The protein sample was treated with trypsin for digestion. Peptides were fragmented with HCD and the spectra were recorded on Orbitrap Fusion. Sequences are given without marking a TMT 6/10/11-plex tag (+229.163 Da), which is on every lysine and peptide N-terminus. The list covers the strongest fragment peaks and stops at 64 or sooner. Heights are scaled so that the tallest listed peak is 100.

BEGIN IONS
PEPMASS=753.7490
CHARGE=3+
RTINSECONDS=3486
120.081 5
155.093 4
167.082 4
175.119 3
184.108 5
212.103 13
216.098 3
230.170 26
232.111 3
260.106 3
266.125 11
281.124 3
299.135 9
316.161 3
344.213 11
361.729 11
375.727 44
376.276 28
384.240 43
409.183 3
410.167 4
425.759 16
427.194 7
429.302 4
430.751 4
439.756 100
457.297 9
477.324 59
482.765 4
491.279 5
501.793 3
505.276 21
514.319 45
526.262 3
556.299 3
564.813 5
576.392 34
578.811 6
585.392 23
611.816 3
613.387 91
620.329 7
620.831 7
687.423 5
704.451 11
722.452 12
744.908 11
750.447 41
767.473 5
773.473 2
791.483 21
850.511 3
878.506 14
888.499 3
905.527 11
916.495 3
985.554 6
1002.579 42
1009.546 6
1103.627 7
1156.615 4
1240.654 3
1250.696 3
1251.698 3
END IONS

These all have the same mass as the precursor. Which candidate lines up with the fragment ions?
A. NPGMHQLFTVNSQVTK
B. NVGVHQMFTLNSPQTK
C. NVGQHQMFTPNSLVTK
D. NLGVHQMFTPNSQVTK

NLGVHQMFTPNSQVTK (D). For the b and y ions, the match counts are 7 for A, 3 for B, 4 for C and 22 for D.

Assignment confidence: 0.99
Ion assignments: {"439.756": "b6++", "613.387": "b4", "477.324": "y2", "514.319": "b3", "375.727": "b5++", "1002.579": "y7", "750.447": "b5", "576.392": "y3", "376.276": "y1", "230.170": "whole tag", "585.392": "a4", "791.483": "y5", "505.276": "b7++", "878.506": "b6", "212.103": "int. PN", "722.452": "a5", "704.451": "y4", "344.213": "b1", "266.125": "int. HQ", "905.527": "y6", "299.135": "int. PNS", "457.297": "b2", "620.831": "b9-H2O++ M+1", "427.194": "int. PNSQ", "1103.627": "y8", "620.329": "b9-H2O++", "1009.546": "b7", "985.554": "y7-NH3", "578.811": "b8++", "687.423": "y4-NH3", "120.081": "imm(F)", "184.108": "int. PN-CO", "1156.615": "b8", "429.302": "a2", "430.751": "b6-H2O++", "1251.698": "y9 M+1", "260.106": "int. QM", "216.098": "int. SQ", "501.793": "y7++", "850.511": "a6", "888.499": "y6-NH3", "281.124": "int. PNS-H2O", "232.111": "int. QM-CO", "526.262": "int. PNSQV", "1250.696": "y9", "773.473": "y5-H2O"}